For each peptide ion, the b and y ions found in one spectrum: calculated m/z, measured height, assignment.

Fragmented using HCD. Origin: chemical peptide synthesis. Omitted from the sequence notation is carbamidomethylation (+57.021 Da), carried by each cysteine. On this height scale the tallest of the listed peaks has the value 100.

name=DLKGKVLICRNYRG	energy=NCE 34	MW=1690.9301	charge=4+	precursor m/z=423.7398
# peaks
peak 732.42 / 1 <y12++>
peak 668.37 / 36 <y11++>
peak 641.40 / 1 <b6>
peak 639.86 / 8 <y10++>
peak 575.81 / 33 <y9++>
peak 542.33 / 6 <b5>
peak 526.28 / 100 <y8++>
peak 509.25 / 4 <y4>
peak 488.61 / 25 <y12+++>
peak 469.73 / 61 <y7++>
peak 445.92 / 4 <y11+++>
peak 426.91 / 2 <y10+++>
peak 413.19 / 22 <y6++>
peak 395.24 / 5 <b10+++>
peak 377.74 / 1 <b7++>
peak 357.21 / 1 <b3>
peak 351.19 / 1 <y8+++>
peak 333.18 / 1 <y5++>
peak 321.20 / 2 <b6++>
peak 313.49 / 1 <y7+++>
peak 271.67 / 1 <b5++>
peak 252.17 / 1 <b7+++>
peak 232.14 / 1 <y2>
peak 229.12 / 3 <b2>
END

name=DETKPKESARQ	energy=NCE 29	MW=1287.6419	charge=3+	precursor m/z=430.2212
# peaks
peak 815.44 / 39 <y7>
peak 590.29 / 21 <y5>
peak 587.31 / 17 <y10++>
peak 522.79 / 100 <y9++>
peak 472.27 / 19 <y8++>
peak 461.25 / 35 <y4>
peak 408.22 / 50 <y7++>
peak 374.21 / 11 <y3>
peak 245.08 / 25 <b2>
peak 147.08 / 50 <y1>
END

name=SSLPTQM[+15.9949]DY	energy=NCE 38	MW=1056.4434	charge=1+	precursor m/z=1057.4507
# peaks
peak 770.30 / 36 <y6>
peak 673.25 / 8 <y5>
peak 572.20 / 25 <y4>
peak 444.14 / 84 <y3>
peak 385.21 / 5 <b4>
peak 297.11 / 100 <y2>
peak 288.16 / 10 <b3>
peak 182.08 / 37 <y1>
peak 175.07 / 12 <b2>
END

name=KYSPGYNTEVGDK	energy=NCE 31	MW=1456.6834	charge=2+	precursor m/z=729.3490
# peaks
peak 1329.60 / 31 <y12>
peak 1311.59 / 10 <b12>
peak 1196.56 / 3 <b11>
peak 1166.53 / 64 <y11>
peak 1139.54 / 12 <b10>
peak 1079.50 / 100 <y10>
peak 1040.47 / 11 <b9>
peak 982.45 / 14 <y9>
peak 925.43 / 7 <y8>
peak 911.43 / 2 <b8>
peak 810.38 / 2 <b7>
peak 762.36 / 17 <y7>
peak 696.34 / 5 <b6>
peak 648.32 / 10 <y6>
peak 583.77 / 26 <y11++>
peak 547.27 / 7 <y5>
peak 540.25 / 22 <y10++>
peak 418.23 / 19 <y4>
peak 379.20 / 30 <b3>
peak 319.16 / 27 <y3>
peak 292.17 / 26 <b2>
peak 262.14 / 9 <y2>
peak 147.11 / 15 <y1>
END

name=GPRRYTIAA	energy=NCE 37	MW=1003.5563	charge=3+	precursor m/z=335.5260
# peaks
peak 844.48 / 10 <b7>
peak 731.39 / 18 <b6>
peak 630.35 / 4 <b5>
peak 467.28 / 12 <b4>
peak 422.74 / 21 <b7++>
peak 366.20 / 100 <b6++>
peak 315.68 / 28 <b5++>
peak 311.18 / 9 <b3>
peak 234.15 / 73 <b4++>
peak 161.09 / 31 <y2>
peak 155.08 / 5 <b2>
END

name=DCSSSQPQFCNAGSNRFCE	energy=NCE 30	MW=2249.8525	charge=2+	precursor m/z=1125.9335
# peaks
peak 1586.65 / 46 <y13>
peak 1361.54 / 26 <y11>
peak 1214.47 / 54 <y10>
peak 1197.43 / 7 <b10>
peak 1054.44 / 35 <y9>
peak 1037.40 / 12 <b9>
peak 940.39 / 34 <y8>
peak 890.33 / 6 <b8>
peak 869.36 / 62 <y7>
peak 812.34 / 20 <y6>
peak 793.83 / 100 <y13++>
peak 762.27 / 5 <b7>
peak 725.30 / 18 <y5>
peak 665.22 / 31 <b6>
peak 611.26 / 6 <y4>
peak 537.16 / 9 <b5>
peak 455.16 / 6 <y3>
peak 450.13 / 18 <b4>
peak 363.10 / 32 <b3>
peak 308.09 / 17 <y2>
peak 276.06 / 48 <b2>
END

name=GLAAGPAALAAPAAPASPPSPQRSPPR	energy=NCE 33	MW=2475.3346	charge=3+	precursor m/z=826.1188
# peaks
peak 1118.61 / 17 <y10>
peak 1082.58 / 28 <y23++>
peak 1054.57 / 45 <b24++>
peak 1054.07 / 35 <y22++>
peak 1005.55 / 8 <y21++>
peak 970.03 / 23 <y20++>
peak 934.51 / 55 <y19++>
peak 877.97 / 70 <y18++>
peak 842.45 / 56 <y17++>
peak 806.93 / 100 <y16++>
peak 758.40 / 6 <y15++>
peak 722.89 / 9 <y14++>
peak 687.37 / 23 <y13++>
peak 559.81 / 10 <y10++>
peak 538.30 / 6 <b7>
peak 467.26 / 5 <b6>
peak 456.26 / 7 <y4>
peak 369.22 / 15 <y3>
peak 313.19 / 9 <b4>
peak 242.15 / 32 <b3>
peak 175.12 / 54 <y1>
peak 171.11 / 19 <b2>
END

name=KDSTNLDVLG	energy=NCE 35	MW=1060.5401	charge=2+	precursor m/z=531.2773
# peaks
peak 986.52 / 1 <b9>
peak 873.43 / 74 <b8>
peak 774.36 / 100 <b7>
peak 659.34 / 19 <b6>
peak 546.25 / 19 <b5>
peak 437.22 / 1 <b8++>
peak 432.21 / 3 <b4>
peak 387.69 / 16 <b7++>
peak 331.16 / 3 <b3>
peak 330.17 / 5 <b6++>
peak 288.19 / 1 <y3>
peak 273.63 / 1 <b5++>
peak 244.13 / 5 <b2>
peak 189.12 / 65 <y2>
END

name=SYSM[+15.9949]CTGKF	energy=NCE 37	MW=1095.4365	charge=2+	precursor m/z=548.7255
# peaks
peak 846.35 / 100 <y7>
peak 759.32 / 21 <y6>
peak 612.28 / 76 <y5>
peak 485.17 / 5 <b4>
peak 452.25 / 39 <y4>
peak 423.68 / 4 <y7++>
peak 380.16 / 8 <y6++>
peak 351.20 / 45 <y3>
peak 338.13 / 16 <b3>
peak 294.18 / 39 <y2>
peak 251.10 / 65 <b2>
peak 166.09 / 43 <y1>
END